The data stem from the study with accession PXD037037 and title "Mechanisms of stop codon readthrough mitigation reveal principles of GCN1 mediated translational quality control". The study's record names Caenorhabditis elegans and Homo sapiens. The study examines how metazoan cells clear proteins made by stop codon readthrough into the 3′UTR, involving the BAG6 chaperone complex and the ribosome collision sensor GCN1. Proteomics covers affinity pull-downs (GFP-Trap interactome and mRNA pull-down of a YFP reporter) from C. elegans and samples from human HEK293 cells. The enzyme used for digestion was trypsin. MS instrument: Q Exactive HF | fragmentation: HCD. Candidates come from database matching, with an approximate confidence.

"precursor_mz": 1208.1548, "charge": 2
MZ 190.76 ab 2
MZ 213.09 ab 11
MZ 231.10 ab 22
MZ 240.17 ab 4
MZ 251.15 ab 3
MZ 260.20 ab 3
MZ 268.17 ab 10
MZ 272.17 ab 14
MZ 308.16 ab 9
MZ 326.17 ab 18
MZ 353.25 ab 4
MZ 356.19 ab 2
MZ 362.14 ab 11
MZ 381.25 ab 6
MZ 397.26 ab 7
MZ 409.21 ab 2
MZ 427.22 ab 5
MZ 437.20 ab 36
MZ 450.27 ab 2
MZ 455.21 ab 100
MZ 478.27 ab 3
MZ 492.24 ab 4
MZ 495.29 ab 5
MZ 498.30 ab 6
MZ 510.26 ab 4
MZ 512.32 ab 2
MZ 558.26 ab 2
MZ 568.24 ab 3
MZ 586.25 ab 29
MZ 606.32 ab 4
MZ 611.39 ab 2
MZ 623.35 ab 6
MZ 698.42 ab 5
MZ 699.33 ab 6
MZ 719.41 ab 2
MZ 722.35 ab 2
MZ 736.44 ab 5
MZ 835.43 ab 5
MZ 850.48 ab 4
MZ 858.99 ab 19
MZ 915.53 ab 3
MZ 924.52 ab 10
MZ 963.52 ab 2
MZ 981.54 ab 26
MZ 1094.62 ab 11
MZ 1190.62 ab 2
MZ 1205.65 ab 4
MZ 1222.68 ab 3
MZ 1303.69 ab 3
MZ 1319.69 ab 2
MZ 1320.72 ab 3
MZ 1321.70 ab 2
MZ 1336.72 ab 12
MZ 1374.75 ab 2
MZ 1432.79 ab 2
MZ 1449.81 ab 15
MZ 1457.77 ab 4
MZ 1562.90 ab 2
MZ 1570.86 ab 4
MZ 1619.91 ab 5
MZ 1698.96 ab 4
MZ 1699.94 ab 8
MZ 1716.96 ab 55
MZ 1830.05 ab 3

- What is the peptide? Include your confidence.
  #1 [Gln->pyro-Glu]-QITEMLPGILNQLGPESLTHLK (secure, 99%)

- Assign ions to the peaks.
  y2+ at 260.20, y3+ at 397.26, y4+ at 498.30, y5+ at 611.39, y6+ at 698.42, y8+ at 924.52, y9+ at 981.54, y10+ at 1094.62, y11+ at 1222.68, y12+ at 1336.72, y13+ at 1449.81, y14+ at 1562.90, y15+ at 1619.91, y16+ at 1716.96, y16++ at 858.99, y17+ at 1830.05, y17++ at 915.53, b3+ at 326.17, b4+ at 455.21, b5+ at 586.25, y9-H2O+ at 963.52, y11-NH3+ at 1205.65, y12-NH3+ at 1319.69, y13-NH3+ at 1432.79, y16-H2O+ at 1698.96, y16-NH3+ at 1699.94, y16-NH3++ at 850.48, b3-H2O+ at 308.16, b4-H2O+ at 437.20, b5-H2O+ at 568.24, a4+ at 427.22, a5+ at 558.26, int TE-H2O at 213.09, int TE at 231.10, int HL at 251.15, int LPG at 268.17, int LNQ at 356.19, int TEM at 362.14, int LPGI at 381.25, int PGILN at 495.29, int PGILNQ at 623.35